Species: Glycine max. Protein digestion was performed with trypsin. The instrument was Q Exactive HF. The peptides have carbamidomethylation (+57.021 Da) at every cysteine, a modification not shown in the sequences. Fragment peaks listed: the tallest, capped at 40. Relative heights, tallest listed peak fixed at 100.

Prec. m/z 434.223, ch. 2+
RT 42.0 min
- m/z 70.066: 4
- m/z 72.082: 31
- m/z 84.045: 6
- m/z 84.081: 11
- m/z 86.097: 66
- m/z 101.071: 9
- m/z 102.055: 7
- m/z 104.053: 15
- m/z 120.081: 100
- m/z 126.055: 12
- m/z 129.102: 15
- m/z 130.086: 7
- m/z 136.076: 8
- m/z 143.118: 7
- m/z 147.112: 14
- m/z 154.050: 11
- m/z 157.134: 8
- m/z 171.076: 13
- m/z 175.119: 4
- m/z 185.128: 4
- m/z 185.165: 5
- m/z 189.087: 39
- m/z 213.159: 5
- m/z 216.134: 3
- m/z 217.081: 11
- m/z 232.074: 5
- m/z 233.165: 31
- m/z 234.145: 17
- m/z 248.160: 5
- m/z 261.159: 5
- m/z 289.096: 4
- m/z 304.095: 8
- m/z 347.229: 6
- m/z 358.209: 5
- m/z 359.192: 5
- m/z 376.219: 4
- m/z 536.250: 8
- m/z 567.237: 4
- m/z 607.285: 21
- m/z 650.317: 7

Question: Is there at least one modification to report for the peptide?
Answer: The answer is no.

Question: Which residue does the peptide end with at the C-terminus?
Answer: K (lysine).

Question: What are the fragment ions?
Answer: 120.081 -> F immonium | 86.097 -> L/I immonium | 233.165 -> a2 | 607.285 -> y5 | 129.102 -> y1-H2O | 147.112 -> y1 | 84.081 -> K-NH3 immonium | 101.071 -> Q immonium | 157.134 -> internal LA-CO | 536.250 -> y4 | 130.086 -> y1-NH3 | 84.045 -> Q-NH3 immonium | 232.074 -> internal AC | 248.160 -> y2 | 359.192 -> y3-NH3 | 261.159 -> b2 | 358.209 -> y3-H2O | 185.128 -> internal LA | 289.096 -> internal CQ | 376.219 -> y3

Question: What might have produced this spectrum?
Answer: FLACQTK (very high, 99%)

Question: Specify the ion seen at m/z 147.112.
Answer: mz=147.112; ion=y1; description=the last residue (K), charge 1+